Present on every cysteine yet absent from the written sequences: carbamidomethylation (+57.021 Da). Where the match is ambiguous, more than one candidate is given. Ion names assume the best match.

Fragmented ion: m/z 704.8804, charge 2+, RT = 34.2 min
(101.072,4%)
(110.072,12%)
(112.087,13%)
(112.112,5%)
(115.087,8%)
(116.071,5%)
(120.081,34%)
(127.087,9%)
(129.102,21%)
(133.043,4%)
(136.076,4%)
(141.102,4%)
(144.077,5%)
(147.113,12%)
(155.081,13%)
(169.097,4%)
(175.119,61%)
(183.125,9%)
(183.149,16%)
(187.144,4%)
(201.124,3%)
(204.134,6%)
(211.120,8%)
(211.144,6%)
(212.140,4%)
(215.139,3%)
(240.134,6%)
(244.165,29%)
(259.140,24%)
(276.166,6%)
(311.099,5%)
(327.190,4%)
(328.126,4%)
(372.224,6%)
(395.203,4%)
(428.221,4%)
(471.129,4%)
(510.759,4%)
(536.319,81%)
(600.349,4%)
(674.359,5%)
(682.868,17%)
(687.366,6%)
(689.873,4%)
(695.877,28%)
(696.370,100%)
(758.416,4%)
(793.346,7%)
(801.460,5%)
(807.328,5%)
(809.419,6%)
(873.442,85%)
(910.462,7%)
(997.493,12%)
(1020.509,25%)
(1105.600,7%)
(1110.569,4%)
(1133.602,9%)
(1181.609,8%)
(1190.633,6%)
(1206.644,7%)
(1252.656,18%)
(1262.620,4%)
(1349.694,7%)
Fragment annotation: 112.087 (imm(R-NH3)) | 120.081 (imm(F)) | 175.119 (y_1) | 187.144 (int IT-CO) | 201.124 (int LS) | 211.120 (b_2-NH3) | 215.139 (int IT) | 259.140 (y_2-NH3) | 276.166 (y_2) | 327.190 (b_7-H2O²⁺) | 372.224 (y_3-NH3) | 428.221 (b_9-H2O²⁺) | 510.759 (b_10²⁺) | 536.319 (y_4) | 600.349 (b_6) | 695.877 (p-H2O²⁺) | 696.370 (p-NH3²⁺) | 758.416 (b_8) | 809.419 (y_7) | 873.442 (b_9) | 910.462 (y_8) | 997.493 (y_9) | 1020.509 (b_10) | 1105.600 (a_11) | 1110.569 (y_10) | 1133.602 (b_11) | 1181.609 (y_11) | 1252.656 (y_12)
Putative IDs:
1. RAALSTASDFITR (almost certain, 99%)
Mods: none
Calculated mass: 1407.7470 Da
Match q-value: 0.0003
Protein match: Gelsolin (GSN, A0A8I3P0N3)
Organism: Canis lupus
Measured neutral mass: 1407.746 Da
Stretches of unproven order: A7-S8

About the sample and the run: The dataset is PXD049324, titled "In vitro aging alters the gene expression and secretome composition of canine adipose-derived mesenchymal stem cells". The sample was taken from Canis lupus familiaris. Conditions of this sample: strain: adipose-derived mesenchymal stem cells; material: secretome (conditioned culture medium); health: healthy donor; medium: serum-free DMEM low glucose, 48 h; extract: TCA/deoxycholate protein precipitation, trypsin digest. Protease used: trypsin. Instrument | Q Exactive Plus.